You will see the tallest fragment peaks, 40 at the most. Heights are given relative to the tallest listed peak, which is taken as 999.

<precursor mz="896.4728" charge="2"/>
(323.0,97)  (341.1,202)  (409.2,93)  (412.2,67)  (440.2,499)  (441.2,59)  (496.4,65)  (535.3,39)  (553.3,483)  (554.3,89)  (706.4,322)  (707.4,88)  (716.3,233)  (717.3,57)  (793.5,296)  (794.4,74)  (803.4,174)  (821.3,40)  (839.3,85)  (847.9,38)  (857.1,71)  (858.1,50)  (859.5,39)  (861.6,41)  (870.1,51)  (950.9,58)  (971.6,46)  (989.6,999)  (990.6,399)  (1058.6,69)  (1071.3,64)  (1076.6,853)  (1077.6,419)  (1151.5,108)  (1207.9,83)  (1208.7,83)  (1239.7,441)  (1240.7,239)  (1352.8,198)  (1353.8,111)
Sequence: [+27.9949]-SPQVLYSPVSPLSPHR
ID confidence: 85%
Alternatives: none
Modified residues: formylation on the N-terminus | Elemental formula: C81H126N22O24 | Monoisotopic mass: 1790.9315 Da | Mass error: -0.3 ppm | Explained intensity: 89% | Bond coverage: 10 of 15 | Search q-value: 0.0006 | Precursor neutral mass: 1790.931 Da
Labelled peaks:
(323.0,97) [b3-H2O]  (341.1,202) [b3]  (409.2,93) [y3]  (412.2,67) [a4]  (440.2,499) [b4]  (441.2,59) [b4 isotope]  (496.4,65) [y4]  (535.3,39) [b5-H2O]  (553.3,483) [b5]  (554.3,89) [b5 isotope]  (706.4,322) [y6]  (707.4,88) [y6 isotope]  (716.3,233) [b6]  (717.3,57) [b6 isotope]  (793.5,296) [y7]  (794.4,74) [y7 isotope]  (803.4,174) [b7]  (821.3,40) [unknown]  (839.3,85) [y15 2+]  (847.9,38) [unknown]  (857.1,71) [unknown]  (858.1,50) [unknown]  (859.5,39) [unknown]  (861.6,41) [unknown]  (870.1,51) [unknown]  (950.9,58) [unknown]  (971.6,46) [unknown]  (989.6,999) [y9]  (990.6,399) [y9 isotope]  (1058.6,69) [unknown]  (1071.3,64) [unknown]  (1076.6,853) [y10]  (1077.6,419) [y10 isotope]  (1151.5,108) [unknown]  (1207.9,83) [unknown]  (1208.7,83) [unknown]  (1239.7,441) [y11]  (1240.7,239) [y11 isotope]  (1352.8,198) [y12]  (1353.8,111) [y12 isotope]

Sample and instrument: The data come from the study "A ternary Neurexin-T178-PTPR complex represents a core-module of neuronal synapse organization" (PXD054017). The study covers Mus musculus and Rattus norvegicus. Sample conditions: material: brain membrane fraction; treatment: affinity purification with anti-RTN4R; method: Orbitrap Elite, CID top10. Enzymatic digestion was performed using trypsin. Fragment masses are of low resolution, good to about 0.5 m/z.